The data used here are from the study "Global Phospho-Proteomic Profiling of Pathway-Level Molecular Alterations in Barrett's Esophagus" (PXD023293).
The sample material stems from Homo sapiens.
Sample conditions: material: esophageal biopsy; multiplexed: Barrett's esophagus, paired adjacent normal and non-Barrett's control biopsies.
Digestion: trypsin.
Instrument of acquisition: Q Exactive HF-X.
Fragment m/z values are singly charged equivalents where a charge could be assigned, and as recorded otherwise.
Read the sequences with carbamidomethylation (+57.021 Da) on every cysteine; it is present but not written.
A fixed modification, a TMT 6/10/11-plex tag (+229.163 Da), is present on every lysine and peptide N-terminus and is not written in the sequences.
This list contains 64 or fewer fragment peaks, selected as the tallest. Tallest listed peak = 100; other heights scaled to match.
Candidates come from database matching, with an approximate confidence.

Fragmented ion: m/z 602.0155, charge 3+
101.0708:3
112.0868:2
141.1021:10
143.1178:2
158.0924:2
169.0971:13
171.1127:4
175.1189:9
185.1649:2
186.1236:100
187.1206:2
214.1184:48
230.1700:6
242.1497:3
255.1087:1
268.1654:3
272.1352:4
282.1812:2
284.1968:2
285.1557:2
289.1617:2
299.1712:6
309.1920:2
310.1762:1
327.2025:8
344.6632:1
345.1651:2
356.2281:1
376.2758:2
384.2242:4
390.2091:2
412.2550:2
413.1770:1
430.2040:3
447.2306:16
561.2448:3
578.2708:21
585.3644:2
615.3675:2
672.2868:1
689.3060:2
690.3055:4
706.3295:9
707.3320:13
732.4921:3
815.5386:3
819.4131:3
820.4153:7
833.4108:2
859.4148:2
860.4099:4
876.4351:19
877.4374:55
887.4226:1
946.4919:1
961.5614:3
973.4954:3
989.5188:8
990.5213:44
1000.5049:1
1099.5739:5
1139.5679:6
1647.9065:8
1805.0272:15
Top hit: GVTQIDNDLKSR (confidence 0.90)
Molecular formula: C71[13C]8H136N20[15N]2O25
Mass error: -0.5 ppm
Explained intensity: 6%
Taxon: Homo sapiens
Observed mass: 1803.025 Da
Order taken from the database: G1-Q4, I5-D6, N7-D8, L9-S11
Ion assignments: 101.0708: Imm-Q | 112.0868: Imm-R-NH3 | 158.0924: y1-NH3 | 175.1189: y1 | 230.1700: intact tag | 615.3675: b4 | 732.4921: y4 | 961.5614: y6